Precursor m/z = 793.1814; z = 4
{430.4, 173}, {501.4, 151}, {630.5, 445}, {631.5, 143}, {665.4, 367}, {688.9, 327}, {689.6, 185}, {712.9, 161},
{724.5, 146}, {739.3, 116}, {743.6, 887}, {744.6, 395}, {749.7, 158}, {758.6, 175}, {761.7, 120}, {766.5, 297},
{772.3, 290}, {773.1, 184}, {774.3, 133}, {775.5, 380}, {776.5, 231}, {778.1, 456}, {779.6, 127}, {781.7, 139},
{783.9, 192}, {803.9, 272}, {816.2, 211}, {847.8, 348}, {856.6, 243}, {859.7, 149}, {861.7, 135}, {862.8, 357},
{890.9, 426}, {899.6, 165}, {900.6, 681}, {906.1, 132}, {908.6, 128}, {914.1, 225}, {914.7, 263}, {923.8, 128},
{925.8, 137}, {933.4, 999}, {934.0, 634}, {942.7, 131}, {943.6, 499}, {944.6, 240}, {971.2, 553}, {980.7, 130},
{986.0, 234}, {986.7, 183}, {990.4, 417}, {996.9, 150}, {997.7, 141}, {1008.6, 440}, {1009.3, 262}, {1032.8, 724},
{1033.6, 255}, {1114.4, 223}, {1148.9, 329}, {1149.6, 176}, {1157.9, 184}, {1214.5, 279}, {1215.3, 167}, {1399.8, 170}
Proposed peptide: DVLQITPHEIKDTLIEM(+15.99)AYSLIEAGLIK
Confidence in the match: secure
Other contenders: none found
Modified residues: oxidation on M17 | Formula: C143H237N33O45S | Monoisotopic mass: 3168.6992 Da | Cleavages seen: 13 of 27 | Neutral mass: 3168.696 Da
Interpreted peaks: y4 430.4, y5 501.4, y6 630.5, y6 isotope 631.5, b17 3+ 665.4, b18 3+ 688.9, y7 743.6, y7 isotope 744.6, y14 2+ 783.9, b22 3+ 847.8, y8 856.6, y16 2+ or b23 3+ 890.9, b16 2+ 923.8, b25 3+ 933.4, y9 943.6, y9 isotope 944.6, b26 3+ 971.2, b27 3+ 1008.6, b18 2+ 1032.8, b19 2+ 1114.4, b20-H2O 2+ 1148.9, b20 2+ 1157.9, b21 2+ 1214.5

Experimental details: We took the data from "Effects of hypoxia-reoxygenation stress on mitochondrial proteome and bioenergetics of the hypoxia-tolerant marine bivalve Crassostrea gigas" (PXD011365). Sample from Magallana gigas. Sample details: material: gill mitochondria; extract: phosphoprotein-enriched mitochondrial proteins. The peptides come from proteins digested with trypsin. MS2 resolution: low (0.5 m/z tolerance).